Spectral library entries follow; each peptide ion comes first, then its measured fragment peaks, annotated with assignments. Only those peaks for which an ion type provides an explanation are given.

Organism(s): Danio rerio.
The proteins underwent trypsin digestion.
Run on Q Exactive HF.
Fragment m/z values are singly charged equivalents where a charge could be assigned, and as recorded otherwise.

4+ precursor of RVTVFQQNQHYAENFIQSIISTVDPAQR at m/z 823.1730
1) Mz: 247.145; i: 9.1; label: internal-VF
2) Mz: 471.269; i: 43.9; label: y4
3) Mz: 586.296; i: 10.6; label: y5
4) Mz: 685.365; i: 10.2; label: y6
5) Mz: 701.360; i: 4.2; label: b11²⁺
6) Mz: 736.881; i: 3.8; label: b12²⁺
7) Mz: 786.411; i: 15.9; label: y7
8) Mz: 801.409; i: 5.5; label: b13²⁺
9) Mz: 873.442; i: 38.5; label: y8
10) Mz: 986.530; i: 31.1; label: y9
11) Mz: 1715.826; i: 48.8; label: b14
12) Mz: 1834.896; i: 12.7; label: a15
13) Mz: 1862.897; i: 100.0; label: b15
14) Mz: 1975.986; i: 46.9; label: b16
15) Mz: 2104.034; i: 13.2; label: b17
16) Mz: 2173.058; i: 54.4; label: b18-H2O
17) Mz: 2191.062; i: 22.9; label: b18
18) Mz: 2287.133; i: 5.0; label: b19-NH3
Certainty: almost certain, 99%

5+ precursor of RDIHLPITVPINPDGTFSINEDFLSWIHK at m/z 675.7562
1) Mz: 266.162; i: 7.1; label: y2-H2O
2) Mz: 284.172; i: 13.1; label: y2
3) Mz: 325.187; i: 29.7; label: internal-PIN
4) Mz: 522.280; i: 13.9; label: b4
5) Mz: 583.336; i: 8.6; label: y4
6) Mz: 607.368; i: 7.5; label: a5
7) Mz: 628.385; i: 6.8; label: b11²⁺
8) Mz: 635.364; i: 49.4; label: b5
9) Mz: 670.369; i: 26.4; label: y5
10) Mz: 732.417; i: 6.7; label: b6
11) Mz: 783.454; i: 15.7; label: y6
12) Mz: 928.538; i: 100.0; label: b8-H2O
13) Mz: 930.526; i: 15.2; label: y7
14) Mz: 946.550; i: 28.3; label: b8
15) Mz: 1017.626; i: 22.3; label: a9
16) Mz: 1027.607; i: 78.3; label: b9-H2O
17) Mz: 1045.619; i: 38.6; label: b9
18) Mz: 1142.671; i: 14.9; label: b10
19) Mz: 1174.593; i: 12.4; label: y9
20) Mz: 1288.631; i: 36.8; label: y10
21) Mz: 1369.798; i: 10.8; label: b12
22) Mz: 1401.708; i: 6.5; label: y11
23) Mz: 1488.754; i: 9.6; label: y12
24) Mz: 1793.885; i: 9.8; label: y15
25) Mz: 1988.954; i: 12.4; label: y17-NH3
26) Mz: 2005.964; i: 53.8; label: y17
Certainty: almost certain, 99%